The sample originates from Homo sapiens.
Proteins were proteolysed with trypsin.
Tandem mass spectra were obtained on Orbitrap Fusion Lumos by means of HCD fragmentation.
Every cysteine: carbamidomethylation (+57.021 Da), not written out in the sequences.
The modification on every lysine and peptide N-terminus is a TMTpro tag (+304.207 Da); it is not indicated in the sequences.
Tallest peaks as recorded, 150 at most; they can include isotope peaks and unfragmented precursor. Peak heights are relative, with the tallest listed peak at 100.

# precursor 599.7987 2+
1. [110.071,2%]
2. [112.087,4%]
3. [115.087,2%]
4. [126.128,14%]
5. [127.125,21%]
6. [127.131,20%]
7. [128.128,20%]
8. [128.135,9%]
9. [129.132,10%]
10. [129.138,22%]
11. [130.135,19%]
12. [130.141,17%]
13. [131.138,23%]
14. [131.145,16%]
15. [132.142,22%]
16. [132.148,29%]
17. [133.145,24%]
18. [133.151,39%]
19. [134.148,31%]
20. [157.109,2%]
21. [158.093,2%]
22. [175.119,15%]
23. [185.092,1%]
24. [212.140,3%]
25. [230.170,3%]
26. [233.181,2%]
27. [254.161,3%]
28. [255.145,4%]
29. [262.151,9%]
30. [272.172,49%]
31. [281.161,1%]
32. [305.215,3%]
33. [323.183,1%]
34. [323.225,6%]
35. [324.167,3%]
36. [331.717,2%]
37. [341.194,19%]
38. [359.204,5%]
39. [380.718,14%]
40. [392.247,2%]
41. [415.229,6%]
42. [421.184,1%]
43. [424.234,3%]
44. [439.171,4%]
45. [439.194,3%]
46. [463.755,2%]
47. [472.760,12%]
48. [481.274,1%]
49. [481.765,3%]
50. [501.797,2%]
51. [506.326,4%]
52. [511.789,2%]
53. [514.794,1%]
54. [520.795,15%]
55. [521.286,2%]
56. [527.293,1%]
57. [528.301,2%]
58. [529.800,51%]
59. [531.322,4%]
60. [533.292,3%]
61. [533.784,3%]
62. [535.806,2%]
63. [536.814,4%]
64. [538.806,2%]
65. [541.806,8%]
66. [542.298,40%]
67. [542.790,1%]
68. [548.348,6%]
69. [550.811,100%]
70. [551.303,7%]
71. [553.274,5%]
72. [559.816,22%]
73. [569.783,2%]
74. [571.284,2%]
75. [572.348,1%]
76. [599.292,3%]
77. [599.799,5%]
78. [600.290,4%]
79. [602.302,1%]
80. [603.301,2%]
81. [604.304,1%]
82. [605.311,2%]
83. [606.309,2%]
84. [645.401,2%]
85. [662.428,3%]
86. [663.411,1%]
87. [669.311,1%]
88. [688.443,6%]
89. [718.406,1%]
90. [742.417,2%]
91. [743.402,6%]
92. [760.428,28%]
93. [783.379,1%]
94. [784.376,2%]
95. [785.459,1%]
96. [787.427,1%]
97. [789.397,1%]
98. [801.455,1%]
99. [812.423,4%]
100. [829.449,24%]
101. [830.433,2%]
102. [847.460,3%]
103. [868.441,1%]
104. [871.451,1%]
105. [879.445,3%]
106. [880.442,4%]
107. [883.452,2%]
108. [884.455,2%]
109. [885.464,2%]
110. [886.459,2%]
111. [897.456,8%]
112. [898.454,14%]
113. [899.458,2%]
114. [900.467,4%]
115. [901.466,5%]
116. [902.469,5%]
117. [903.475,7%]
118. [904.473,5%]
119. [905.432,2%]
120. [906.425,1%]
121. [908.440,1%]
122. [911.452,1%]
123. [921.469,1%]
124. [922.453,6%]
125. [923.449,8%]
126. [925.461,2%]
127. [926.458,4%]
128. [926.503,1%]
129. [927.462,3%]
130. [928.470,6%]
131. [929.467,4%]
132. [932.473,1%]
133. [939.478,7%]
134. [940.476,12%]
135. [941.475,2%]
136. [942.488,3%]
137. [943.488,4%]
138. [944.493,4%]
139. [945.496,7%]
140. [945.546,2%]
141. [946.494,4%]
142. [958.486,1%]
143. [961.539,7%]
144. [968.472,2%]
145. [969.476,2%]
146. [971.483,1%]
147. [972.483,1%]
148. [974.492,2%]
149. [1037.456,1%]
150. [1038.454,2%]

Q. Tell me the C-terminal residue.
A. R, that is, arginine.

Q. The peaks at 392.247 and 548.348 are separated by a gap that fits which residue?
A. The separation is 156.101, consistent with arginine (R) at residue mass 156.101.

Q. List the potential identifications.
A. SRPDS[Phospho]PR (99%)

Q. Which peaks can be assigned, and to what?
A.
- precursor-98^2+, 550.81
- y2, 272.17
- reporter, 133.15
- reporter, 134.15
- reporter, 132.15
- b4, 760.43
- reporter, 133.15
- b5-98, 829.45
- reporter, 131.14
- reporter, 129.14
- reporter, 132.14
- reporter, 127.13
- reporter, 127.13
- reporter, 128.13
- reporter, 130.14
- y3-98, 341.19
- reporter, 130.14
- reporter, 131.15
- y1, 175.12
- b4^2+, 380.72
- reporter, 126.13
- reporter, 129.13
- reporter, 128.14
- b4-17, 743.40
- b2, 548.35
- b5-98^2+, 415.23
- y5-98, 553.27
- precursor^2+, 599.80
- immonium R-17, 112.09
- y2-17, 255.15
- y3, 439.17
- b2-17, 531.32
- intact tag, 305.22
- y2-18, 254.16
- y1-17, 158.09
- y1-18, 157.11
- b4-18, 742.42
- b1, 392.25
- b3, 645.40
- b6-98^2+, 463.76
- b6-98, 926.50

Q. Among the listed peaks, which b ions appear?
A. b1, b2, b3 and b4.

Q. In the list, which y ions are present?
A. y1, y2 and y3.